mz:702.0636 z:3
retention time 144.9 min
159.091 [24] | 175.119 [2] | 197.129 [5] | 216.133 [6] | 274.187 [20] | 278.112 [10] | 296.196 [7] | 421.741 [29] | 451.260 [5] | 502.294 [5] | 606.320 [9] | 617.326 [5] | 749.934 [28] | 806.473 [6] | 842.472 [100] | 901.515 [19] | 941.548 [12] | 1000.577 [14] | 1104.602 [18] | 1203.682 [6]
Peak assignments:
y1: 175.12
internal PV: 197.13
internal SK: 216.13
y2: 274.19
b2: 278.11
internal PVV: 296.20
y7++: 421.74
b8++: 451.26
y4: 502.29
b5: 606.32
y5: 617.33
y13++: 749.93
y14++: 806.47
y7: 842.47
b8: 901.52
y8: 941.55
b9: 1000.58
y9: 1104.60
y10: 1203.68
Call: YNSKLPVVVYVPKDVEVR (99%)
PTMs: none; Formula: C98H158N24O27; Calculated mass: 2103.1728 Da; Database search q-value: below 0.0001; Species: Pseudomonas putida; Order not fixed by the main ion series: Y1-N2, S3-K4, P6-V8, P12-K13, V15-E16

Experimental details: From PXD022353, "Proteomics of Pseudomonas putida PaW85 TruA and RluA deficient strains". This one is from Pseudomonas putida KT2440. Experimental condition: strain: PaW85 (KT2440 isogenic); material: whole cells; genotype: wild type; medium: M9 glucose + casamino acids; time: mid-log phase. Digest: trypsin. Mass spectrometer used: LTQ Orbitrap XL.